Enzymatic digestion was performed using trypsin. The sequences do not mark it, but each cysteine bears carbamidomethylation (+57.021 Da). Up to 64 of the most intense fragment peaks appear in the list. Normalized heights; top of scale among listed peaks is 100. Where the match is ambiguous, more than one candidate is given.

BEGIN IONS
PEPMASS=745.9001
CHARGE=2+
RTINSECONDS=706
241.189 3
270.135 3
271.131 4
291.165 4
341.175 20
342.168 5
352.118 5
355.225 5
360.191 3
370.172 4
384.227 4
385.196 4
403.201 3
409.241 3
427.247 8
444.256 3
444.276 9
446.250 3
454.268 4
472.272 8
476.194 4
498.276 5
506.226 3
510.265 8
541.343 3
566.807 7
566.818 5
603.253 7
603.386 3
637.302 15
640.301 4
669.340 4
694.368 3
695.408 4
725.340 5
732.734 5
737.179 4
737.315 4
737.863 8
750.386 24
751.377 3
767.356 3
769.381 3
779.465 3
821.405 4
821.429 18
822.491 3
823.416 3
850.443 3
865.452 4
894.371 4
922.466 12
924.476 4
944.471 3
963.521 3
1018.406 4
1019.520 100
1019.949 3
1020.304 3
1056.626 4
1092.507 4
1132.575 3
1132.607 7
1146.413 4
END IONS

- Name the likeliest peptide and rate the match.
  SLSALPTAIAYNNR
ID confidence: very strong
Alternatives: nothing close

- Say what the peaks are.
  y3 403.201 | y5 637.302 | y6 750.386 | y7 821.429 | y8 922.466 | y9 1019.520 | y9²⁺ 510.265 | y10 1132.607 | y10²⁺ 566.807 | b5 472.272 | b5-H2O 454.268 | a5 444.276